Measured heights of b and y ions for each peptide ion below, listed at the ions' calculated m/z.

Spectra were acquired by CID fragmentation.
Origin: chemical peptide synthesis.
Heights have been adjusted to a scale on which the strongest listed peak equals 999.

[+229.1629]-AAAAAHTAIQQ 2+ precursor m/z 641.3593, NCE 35
275.135 30 y2
361.711 80 b6++
372.244 10 b2
388.219 20 y3
412.235 210 b7++
443.282 20 b3
447.753 500 b8++
504.295 679 b9++
514.319 50 b4
560.304 30 y5
568.325 999 b10++
585.356 130 b5
697.363 20 y6
722.415 130 b6
823.462 70 b7
894.500 110 b8
1007.584 200 b9

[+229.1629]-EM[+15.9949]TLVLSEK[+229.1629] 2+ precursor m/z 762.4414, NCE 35
359.213 143 b1
376.276 714 y1
505.318 285 y2
592.350 714 y3
705.434 999 y4
720.380 428 b4
804.503 285 y5
819.448 428 b5
917.587 143 y6
932.532 285 b6
1018.635 143 y7
1019.564 285 b7
1148.607 285 b8
1165.670 143 y8

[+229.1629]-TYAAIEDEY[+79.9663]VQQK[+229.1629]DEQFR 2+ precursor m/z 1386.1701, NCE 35
450.246 60 y3
494.281 130 b2
565.318 170 b3
579.289 350 y4
636.355 260 b4
694.315 70 y5
749.440 250 b5
878.482 250 b6
889.919 30 y11++
947.433 30 y12++
993.509 999 b7
1011.954 30 y13++
1039.516 10 b13++
1051.573 120 y6
1068.496 50 y14++
1097.030 50 b14++
1104.015 70 y15++
1122.552 150 b8
1139.533 50 y16++
1161.551 60 b15++
1179.632 90 y7
1221.065 50 y17++
1225.580 20 b16++
1299.114 120 b17++
1307.691 310 y8
1365.581 60 b9
1406.759 80 y9
1464.650 110 b10
1592.708 50 b11
1649.789 60 y10
1720.767 40 b12
1778.831 240 y11
1893.858 140 y12

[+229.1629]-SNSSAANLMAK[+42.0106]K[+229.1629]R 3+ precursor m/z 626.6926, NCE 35
317.202 20 b1
387.263 20 y4++
431.245 30 b2
452.784 20 y5++
509.326 20 y6++
518.277 20 b3
532.377 10 y2
566.347 20 y7++
601.866 30 y8++
605.309 140 b4
637.384 20 y9++
673.850 10 b11++
676.346 60 b5
680.900 50 y10++
702.482 30 y3
724.416 60 y11++
747.383 50 b6
773.519 60 y4
781.438 110 y12++
852.479 170 b12++
861.426 999 b7
904.560 40 y5
974.510 40 b8
1105.551 10 b9

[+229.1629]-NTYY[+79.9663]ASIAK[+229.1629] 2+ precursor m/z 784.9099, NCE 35
344.213 420 b1
359.737 20 y5++
376.276 829 y1
445.261 320 b2
447.313 999 y2
560.397 210 y3
608.324 290 b3
613.307 10 y8++
647.429 360 y4
718.466 549 y5
851.354 180 b4
922.391 240 b5
961.496 350 y6
1009.423 80 b6
1122.507 180 b7
1124.559 569 y7
1193.544 599 b8
1225.607 360 y8

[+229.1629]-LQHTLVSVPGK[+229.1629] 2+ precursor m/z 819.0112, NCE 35
343.254 70 b1
376.276 130 y1
433.297 40 y2
471.313 140 b2
530.350 999 y3
608.372 110 b3
629.418 120 y4
709.419 130 b4
716.450 270 y5
822.503 80 b5
921.572 280 b6
928.603 120 y7
1008.604 80 b7
1029.651 110 y8
1107.672 120 b8
1166.709 100 y9
1261.747 10 b10
1294.768 30 y10

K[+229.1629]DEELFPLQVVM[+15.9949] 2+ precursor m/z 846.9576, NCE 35
265.122 50 y2
364.190 30 y3
473.292 40 b2
492.249 50 y4
544.795 20 b7++
601.337 70 b8++
602.335 20 b3
605.333 10 y5
665.366 120 b9++
702.385 559 y6
714.900 999 b10++
731.377 90 b4
764.435 500 b11++
962.538 20 y8
991.530 869 b6
1088.583 20 b7
1091.581 20 y9
1201.667 110 b8
1329.725 120 b9
1428.794 160 b10
1527.862 10 b11

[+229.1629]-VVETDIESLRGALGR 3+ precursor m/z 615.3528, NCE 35
175.119 10 y1
232.140 10 y2
329.239 80 b1
345.224 20 y3
371.738 20 y7++
415.254 400 y8++
428.307 60 b2
473.283 160 y5
479.775 20 y9++
536.317 999 y10++
557.350 120 b3
593.831 60 y11++
644.354 140 y12++
658.397 40 b4
686.388 70 b10++
708.876 60 y13++
714.898 20 b11++
750.417 70 b12++
758.410 260 y14++
773.424 769 b5
806.959 60 b13++
829.500 10 y8
835.470 140 b14++
886.508 50 b6
1015.551 80 b7
1071.627 10 y10
1102.583 10 b8

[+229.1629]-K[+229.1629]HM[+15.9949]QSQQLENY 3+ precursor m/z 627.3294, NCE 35
182.081 11 y1
296.124 74 y2
362.747 21 b2++
425.167 21 y3
500.294 32 b4++
538.251 21 y4
543.810 21 b5++
587.428 21 b1
607.839 137 b6++
671.869 347 b7++
728.411 473 b8++
792.932 999 b9++
794.368 189 y6
849.953 441 b10++

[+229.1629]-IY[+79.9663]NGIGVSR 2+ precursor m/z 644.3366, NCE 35
262.151 300 y2
343.254 210 b1
361.219 130 y3
418.241 779 y4
473.213 50 y8++
531.325 370 y5
586.284 470 b2
588.346 250 y6
700.327 240 b3
702.389 140 y7
757.348 470 b4
870.432 999 b5
927.454 509 b6
945.419 410 y8
1026.522 679 b7
1113.554 180 b8